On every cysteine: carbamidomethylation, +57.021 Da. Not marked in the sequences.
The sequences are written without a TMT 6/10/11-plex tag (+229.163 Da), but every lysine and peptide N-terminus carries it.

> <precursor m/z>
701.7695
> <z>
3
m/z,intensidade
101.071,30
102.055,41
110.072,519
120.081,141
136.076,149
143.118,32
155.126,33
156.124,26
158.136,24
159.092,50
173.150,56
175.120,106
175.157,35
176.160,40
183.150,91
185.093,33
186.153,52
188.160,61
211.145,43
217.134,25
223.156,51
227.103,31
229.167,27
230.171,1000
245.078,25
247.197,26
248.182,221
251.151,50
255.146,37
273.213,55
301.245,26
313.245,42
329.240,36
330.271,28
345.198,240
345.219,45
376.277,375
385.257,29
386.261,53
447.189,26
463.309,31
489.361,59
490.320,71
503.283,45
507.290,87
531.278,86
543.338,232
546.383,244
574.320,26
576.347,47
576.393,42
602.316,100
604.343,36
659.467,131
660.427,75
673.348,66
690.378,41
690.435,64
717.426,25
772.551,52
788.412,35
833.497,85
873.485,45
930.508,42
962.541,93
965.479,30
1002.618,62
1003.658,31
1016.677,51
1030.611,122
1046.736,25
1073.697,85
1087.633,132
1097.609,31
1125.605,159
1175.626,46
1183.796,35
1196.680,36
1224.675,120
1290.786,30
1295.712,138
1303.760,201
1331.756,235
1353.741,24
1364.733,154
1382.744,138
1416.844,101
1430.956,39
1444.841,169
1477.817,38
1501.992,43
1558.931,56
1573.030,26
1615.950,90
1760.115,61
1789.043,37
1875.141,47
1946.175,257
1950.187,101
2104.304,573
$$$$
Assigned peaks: 120.081 = Imm-F; 159.092 = Imm-W; 230.171 = cleaved tag; 345.198 = b1; 376.277 = y1; 489.361 = y2; 503.283 = a2; 531.278 = b2; 546.383 = y3; 574.320 = a3; 602.316 = b3; 659.467 = y4; 673.348 = b4; 772.551 = y5; 1002.618 = a5; 1016.677 = y7; 1030.611 = b5; 1073.697 = y8; 1087.633 = b6; 1303.760 = a8; 1331.756 = b8; 1416.844 = a9; 1430.956 = y9; 1444.841 = b9; 1501.992 = y10; 1573.030 = y11
Proposed peptides:
  DWAAKGPFLLGIK, almost certain, 99%
Intensity explained: 41%
Bond coverage: 11 of 12
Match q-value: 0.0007
Organism: Homo sapiens
Observed mass: 2102.287 Da

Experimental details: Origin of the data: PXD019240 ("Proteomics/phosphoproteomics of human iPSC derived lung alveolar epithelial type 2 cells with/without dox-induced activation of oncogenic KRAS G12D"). The sample originates from Homo sapiens. Conditions of this sample: strain: iPSC line with NKX2-1 GFP and SFTPC tdTomato reporters; material: iPSC-derived alveolar epithelial type 2 cells; genotype: doxycycline-inducible KRAS G12D in AAVS1; extract: whole proteome; tmt mix: doxycycline vs vehicle. The proteins underwent trypsin digestion. MS instrument: Q Exactive HF-X. Fragment peaks have been charge-reduced to 1+ wherever their charge could be determined.